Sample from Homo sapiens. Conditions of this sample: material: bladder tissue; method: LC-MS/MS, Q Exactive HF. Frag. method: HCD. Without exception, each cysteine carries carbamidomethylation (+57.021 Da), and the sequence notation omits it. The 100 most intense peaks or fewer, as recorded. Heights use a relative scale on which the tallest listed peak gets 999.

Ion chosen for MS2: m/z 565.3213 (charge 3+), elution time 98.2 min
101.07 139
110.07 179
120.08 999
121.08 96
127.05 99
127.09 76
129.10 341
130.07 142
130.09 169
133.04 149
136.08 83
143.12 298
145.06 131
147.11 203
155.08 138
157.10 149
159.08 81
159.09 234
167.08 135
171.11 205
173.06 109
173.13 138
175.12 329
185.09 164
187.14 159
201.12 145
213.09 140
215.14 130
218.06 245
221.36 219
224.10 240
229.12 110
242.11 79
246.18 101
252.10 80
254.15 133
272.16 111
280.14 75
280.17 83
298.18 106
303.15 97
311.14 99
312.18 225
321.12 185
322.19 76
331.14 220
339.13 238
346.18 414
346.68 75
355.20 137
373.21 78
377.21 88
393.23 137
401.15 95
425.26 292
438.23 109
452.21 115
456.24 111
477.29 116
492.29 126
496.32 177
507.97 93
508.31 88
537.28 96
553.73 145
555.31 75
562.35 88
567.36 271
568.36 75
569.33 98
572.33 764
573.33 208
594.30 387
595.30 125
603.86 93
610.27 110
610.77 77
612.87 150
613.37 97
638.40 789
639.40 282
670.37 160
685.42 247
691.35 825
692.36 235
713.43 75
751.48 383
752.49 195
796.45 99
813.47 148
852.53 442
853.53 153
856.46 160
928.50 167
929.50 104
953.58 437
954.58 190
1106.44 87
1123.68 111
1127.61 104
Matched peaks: 147.11 -> y1 | 246.18 -> y2 | 496.32 -> y4 | 567.36 -> y5 | 638.40 -> y6 | 751.48 -> y7 | 852.53 -> y8 | 953.58 -> y9 | 477.29 -> y9^2 | 1123.68 -> y11 | 562.35 -> y11^2 | 612.87 -> y12^2 | 507.97 -> y15^3 | 173.06 -> b2 | 129.10 -> y1-H2O | 130.09 -> y1-NH3 | 603.86 -> y12-H2O^2 | 252.10 -> b3-H2O | 339.13 -> b4-H2O | 452.21 -> b5-H2O | 145.06 -> a2 | 242.11 -> a3 | 254.15 -> int LTG-H2O | 272.16 -> int LTG | 280.14 -> int AAH | 280.17 -> int PSL-H2O | 298.18 -> int PSL | 322.19 -> int AHL | 355.20 -> int GPSL | 373.21 -> int TGLT | 393.23 -> int IAAH | 456.24 -> int PSLTG | 569.33 -> int PSLTGL | 110.07 -> imm(H) | 508.31 -> y15^3+i | 568.36 -> y5+i | 613.37 -> y12^2+i | 639.40 -> y6+i | 752.49 -> y7+i | 853.53 -> y8+i | 954.58 -> y9+i
Assignment: N(+0.98)GPSLTGLTTIAAHLVK (confidence 99%)
Modifications: deamidation on N1
Explained intensity: 38%
Protein's organism: Homo sapiens